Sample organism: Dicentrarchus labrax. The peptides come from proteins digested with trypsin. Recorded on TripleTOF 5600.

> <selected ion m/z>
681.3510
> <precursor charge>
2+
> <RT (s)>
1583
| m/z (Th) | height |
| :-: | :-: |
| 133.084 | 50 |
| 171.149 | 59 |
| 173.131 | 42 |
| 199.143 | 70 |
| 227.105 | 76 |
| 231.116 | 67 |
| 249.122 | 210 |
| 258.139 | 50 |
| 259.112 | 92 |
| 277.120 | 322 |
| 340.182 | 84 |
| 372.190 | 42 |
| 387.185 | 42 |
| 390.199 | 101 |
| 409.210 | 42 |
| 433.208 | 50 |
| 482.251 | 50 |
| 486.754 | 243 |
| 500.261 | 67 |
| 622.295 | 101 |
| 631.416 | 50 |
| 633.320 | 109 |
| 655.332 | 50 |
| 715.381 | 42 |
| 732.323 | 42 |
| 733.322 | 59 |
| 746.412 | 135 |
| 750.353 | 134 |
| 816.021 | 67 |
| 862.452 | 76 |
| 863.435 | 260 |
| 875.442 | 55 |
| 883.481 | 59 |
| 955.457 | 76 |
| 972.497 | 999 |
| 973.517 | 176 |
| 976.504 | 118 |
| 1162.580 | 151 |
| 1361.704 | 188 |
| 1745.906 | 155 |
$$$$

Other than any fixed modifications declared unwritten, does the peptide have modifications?
No, none.

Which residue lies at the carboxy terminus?
The residue is lysine (K).

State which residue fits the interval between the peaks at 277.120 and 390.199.
The gap is 113.079, which matches leucine or isoleucine (L/I), residue mass 113.084.

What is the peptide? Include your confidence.
EFIPEISLDGNK
Probability correct: 99%

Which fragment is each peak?
972.497 = y9 | 277.120 = b2 | 486.754 = y9^2+ | 249.122 = a2 | 1361.704 = precursor | 746.412 = y7 | 633.320 = y6 | 390.199 = b3 | 259.112 = b2-H2O | 227.105 = internal PE | 955.457 = y9-NH3 | 875.442 = y8 | 433.208 = y4 | 655.332 = internal PEISLD | 372.190 = b3-H2O

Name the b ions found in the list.
b2 and b3.

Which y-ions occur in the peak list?
y4, y6, y7, y8 and y9.

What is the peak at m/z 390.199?
You are looking at b3 at m/z 390.199, which corresponds to the first 3 residues (EFI), charge 1+.